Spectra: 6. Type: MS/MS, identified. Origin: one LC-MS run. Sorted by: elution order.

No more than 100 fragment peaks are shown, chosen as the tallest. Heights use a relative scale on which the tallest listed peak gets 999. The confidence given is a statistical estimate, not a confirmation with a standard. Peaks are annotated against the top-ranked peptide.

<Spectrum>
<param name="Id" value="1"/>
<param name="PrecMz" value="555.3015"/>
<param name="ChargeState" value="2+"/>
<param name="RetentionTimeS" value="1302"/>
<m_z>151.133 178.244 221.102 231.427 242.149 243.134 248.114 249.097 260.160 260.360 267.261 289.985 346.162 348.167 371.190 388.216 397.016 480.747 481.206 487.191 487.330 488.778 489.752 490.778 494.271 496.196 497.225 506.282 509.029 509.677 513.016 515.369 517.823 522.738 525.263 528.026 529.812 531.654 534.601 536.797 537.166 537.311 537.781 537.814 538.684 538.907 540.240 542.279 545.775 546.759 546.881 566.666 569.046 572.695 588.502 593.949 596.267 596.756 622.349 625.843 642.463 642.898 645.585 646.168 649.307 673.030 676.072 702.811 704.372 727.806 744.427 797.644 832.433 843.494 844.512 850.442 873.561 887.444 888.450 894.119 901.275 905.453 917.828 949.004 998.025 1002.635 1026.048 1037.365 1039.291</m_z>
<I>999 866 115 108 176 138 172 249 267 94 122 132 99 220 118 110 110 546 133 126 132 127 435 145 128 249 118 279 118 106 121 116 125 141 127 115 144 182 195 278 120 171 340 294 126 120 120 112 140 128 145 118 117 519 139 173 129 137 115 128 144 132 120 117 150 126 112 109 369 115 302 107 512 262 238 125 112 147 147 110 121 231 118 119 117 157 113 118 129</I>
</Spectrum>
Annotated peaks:
- y2-H2O, 242.15
- y2-NH3, 243.13
- b2-H2O, 249.10
- y2, 260.16
- b3-H2O, 348.17
- y3-NH3, 371.19
- y3, 388.22
- b8-H2O 2+, 480.75
- b8 2+, 489.75
- y8 2+, 490.78
- b4, 494.27
- b6-H2O, 704.37
- y6, 744.43
- b7-H2O, 832.43
- y7, 843.49
- b7, 850.44
Putative peptide: EHVKEVQQL (99%)
Mods: none
Calculated monoisotopic mass: 1108.5877 Da
Bond coverage: 7 of 8

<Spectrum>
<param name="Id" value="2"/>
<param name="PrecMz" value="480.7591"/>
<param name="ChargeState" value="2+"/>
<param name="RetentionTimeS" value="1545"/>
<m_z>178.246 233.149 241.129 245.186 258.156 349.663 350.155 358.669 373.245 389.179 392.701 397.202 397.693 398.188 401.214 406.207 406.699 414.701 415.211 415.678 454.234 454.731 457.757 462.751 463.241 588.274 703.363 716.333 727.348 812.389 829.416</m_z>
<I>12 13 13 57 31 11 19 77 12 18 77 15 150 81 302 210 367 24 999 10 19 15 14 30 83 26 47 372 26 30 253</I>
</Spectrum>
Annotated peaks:
- b2-NH3, 241.13
- y2, 245.19
- b2, 258.16
- b6-H2O 2+, 349.66
- b6-NH3 2+, 350.16
- b6 2+, 358.67
- y3, 373.25
- b7-H2O 2+, 406.21
- b7-NH3 2+, 406.70
- b7 2+, 415.21
- b5, 588.27
- y6, 703.36
- b6, 716.33
- b7-NH3, 812.39
- b7, 829.42
Putative peptide: TRTDNQIL (99%)
Mods: none
Calculated monoisotopic mass: 959.5036 Da
Bond coverage: 4 of 7

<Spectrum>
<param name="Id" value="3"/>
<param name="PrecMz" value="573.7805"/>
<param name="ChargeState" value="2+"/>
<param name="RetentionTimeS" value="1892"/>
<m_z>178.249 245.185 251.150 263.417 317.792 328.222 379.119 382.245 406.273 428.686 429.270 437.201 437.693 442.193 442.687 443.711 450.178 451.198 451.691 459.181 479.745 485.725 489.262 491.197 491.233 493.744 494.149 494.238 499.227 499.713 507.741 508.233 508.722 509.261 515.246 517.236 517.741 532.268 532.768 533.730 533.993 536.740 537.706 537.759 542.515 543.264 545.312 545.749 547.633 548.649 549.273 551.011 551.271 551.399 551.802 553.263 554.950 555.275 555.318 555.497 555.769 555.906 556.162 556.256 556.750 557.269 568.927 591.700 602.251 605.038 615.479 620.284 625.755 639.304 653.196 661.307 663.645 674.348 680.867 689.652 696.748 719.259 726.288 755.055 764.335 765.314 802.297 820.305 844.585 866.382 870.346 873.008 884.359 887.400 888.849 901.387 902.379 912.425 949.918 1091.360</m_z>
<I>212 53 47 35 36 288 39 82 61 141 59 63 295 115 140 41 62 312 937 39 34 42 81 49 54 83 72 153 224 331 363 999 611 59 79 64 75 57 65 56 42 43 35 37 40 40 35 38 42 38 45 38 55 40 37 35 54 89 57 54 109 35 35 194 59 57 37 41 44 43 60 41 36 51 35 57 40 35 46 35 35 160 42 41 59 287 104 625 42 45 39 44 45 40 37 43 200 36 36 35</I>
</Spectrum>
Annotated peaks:
- y2, 245.19
- y3, 382.25
- b7-H2O 2+, 442.69
- b7 2+, 451.69
- b8-H2O 2+, 499.23
- b8-NH3 2+, 499.71
- b8 2+, 508.23
- y8 2+, 509.26
- y4, 545.31
- b5, 602.25
- b6, 765.31
- b7-H2O, 884.36
- b7, 902.38
Putative peptide: ERDSNYHLL (99%)
Mods: none
Calculated monoisotopic mass: 1145.5465 Da
Bond coverage: 5 of 8

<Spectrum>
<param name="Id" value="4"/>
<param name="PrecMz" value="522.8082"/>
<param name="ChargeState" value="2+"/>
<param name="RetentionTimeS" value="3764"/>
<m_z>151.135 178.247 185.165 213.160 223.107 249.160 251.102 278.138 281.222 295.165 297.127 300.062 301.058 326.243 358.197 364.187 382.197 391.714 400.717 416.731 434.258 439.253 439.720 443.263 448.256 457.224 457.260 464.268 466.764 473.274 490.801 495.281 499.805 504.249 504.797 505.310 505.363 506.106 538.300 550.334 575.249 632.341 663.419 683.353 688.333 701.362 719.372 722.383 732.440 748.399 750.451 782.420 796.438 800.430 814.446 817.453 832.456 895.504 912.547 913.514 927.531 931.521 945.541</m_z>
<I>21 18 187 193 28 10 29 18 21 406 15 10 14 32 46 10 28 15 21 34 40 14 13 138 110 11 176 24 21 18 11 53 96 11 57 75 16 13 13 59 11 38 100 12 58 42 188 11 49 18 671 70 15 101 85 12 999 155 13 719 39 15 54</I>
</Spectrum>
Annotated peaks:
- a2, 185.17
- b2, 213.16
- int SY-CO, 223.11
- int SY, 251.10
- y2, 295.17
- b3, 326.24
- y3-H2O, 364.19
- y3, 382.20
- y7 2+, 416.73
- b8-H2O 2+, 448.26
- b8 2+, 457.26
- y8-H2O 2+, 464.27
- y8 2+, 473.27
- y4, 495.28
- b5, 550.33
- y5, 632.34
- b6, 663.42
- y6-H2O, 701.36
- y6, 719.37
- b7-H2O, 732.44
- b7, 750.45
- y7-H2O, 814.45
- y7, 832.46
- b8-H2O, 895.50
- b8, 913.51
- y8-H2O, 927.53
- y8, 945.54
Putative peptide: VLLSHLSYL (99%)
Mods: none
Calculated monoisotopic mass: 1043.6015 Da
Bond coverage: 8 of 8

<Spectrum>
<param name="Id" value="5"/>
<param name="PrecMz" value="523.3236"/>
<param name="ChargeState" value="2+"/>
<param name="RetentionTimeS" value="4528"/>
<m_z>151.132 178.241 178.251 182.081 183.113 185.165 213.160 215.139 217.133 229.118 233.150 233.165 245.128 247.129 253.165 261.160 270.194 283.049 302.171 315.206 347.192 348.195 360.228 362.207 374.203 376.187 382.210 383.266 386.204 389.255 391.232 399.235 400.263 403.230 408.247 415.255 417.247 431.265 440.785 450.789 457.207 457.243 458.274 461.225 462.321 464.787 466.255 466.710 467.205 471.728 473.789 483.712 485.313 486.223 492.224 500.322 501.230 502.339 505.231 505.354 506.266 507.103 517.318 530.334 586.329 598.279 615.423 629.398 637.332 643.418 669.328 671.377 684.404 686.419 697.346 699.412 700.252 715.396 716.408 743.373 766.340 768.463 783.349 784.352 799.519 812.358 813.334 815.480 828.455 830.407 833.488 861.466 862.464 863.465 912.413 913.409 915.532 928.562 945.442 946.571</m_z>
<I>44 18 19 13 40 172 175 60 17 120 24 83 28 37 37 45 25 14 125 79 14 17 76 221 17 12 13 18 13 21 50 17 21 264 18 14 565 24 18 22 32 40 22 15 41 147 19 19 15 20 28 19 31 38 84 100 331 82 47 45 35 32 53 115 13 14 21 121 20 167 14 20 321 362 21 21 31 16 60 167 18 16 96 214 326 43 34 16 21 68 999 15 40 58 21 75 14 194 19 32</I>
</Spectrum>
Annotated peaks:
- a2, 185.17
- b2, 213.16
- y2-H2O, 229.12
- int LF-CO, 233.17
- y2, 247.13
- int LF, 261.16
- int LR, 270.19
- y5 2+, 315.21
- b3, 360.23
- y3-NH3, 386.20
- a4, 389.26
- b4-H2O, 399.24
- b7 2+, 400.26
- y3, 403.23
- y7-H2O 2+, 408.25
- b4, 417.25
- int LFGL, 431.27
- b8 2+, 464.79
- y8 2+, 473.79
- a5, 502.34
- b5, 530.33
- a6, 615.42
- y5, 629.40
- b6, 643.42
- y6, 686.42
- b7, 799.52
- y7-H2O, 815.48
- y7, 833.49
- b8, 928.56
- y8, 946.57
Putative peptide: VLFGLLREV (99%)
Mods: none
Calculated monoisotopic mass: 1044.6332 Da
Bond coverage: 8 of 8

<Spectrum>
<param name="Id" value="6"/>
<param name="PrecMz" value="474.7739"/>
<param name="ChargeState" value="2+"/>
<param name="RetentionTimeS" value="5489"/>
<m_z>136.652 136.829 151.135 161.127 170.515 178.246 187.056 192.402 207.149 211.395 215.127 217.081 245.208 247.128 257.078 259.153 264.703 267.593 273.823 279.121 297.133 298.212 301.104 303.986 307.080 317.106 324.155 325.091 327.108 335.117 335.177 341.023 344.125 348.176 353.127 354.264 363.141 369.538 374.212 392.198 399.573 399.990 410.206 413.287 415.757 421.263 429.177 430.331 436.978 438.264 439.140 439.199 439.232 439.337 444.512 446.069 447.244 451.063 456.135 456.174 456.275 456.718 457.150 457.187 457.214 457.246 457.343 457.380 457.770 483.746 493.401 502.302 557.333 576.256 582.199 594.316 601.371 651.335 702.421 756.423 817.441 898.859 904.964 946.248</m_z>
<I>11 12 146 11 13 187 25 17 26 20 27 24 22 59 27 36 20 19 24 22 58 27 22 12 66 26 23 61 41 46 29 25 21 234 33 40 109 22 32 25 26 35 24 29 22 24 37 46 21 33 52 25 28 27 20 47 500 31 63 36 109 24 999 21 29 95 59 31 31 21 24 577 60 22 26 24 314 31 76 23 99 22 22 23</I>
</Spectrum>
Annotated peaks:
- y2, 247.13
- b3, 298.21
- y3, 348.18
- y4, 447.24
- b5, 502.30
- y5, 594.32
- b6, 601.37
- y6, 651.34
- b7, 702.42
- b8, 817.44
Putative peptide: ALLGFVTDL (99%)
Mods: none
Calculated monoisotopic mass: 947.5328 Da
Bond coverage: 6 of 8

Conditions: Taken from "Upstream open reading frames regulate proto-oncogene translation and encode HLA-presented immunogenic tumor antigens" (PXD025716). Sample: Homo sapiens. Recorded for this sample: material: CD34-enriched hematopoietic progenitor cells from mobilized blood; clinical group: benign (no hematological malignancy); extract: HLA class I peptides (W6/32 immunoaffinity); method: nano-LC-MS/MS, Orbitrap Fusion Lumos, CID, positive. Keep in mind that nobody digested this sample with a protease before measuring it. Peptide fragmentation: CID.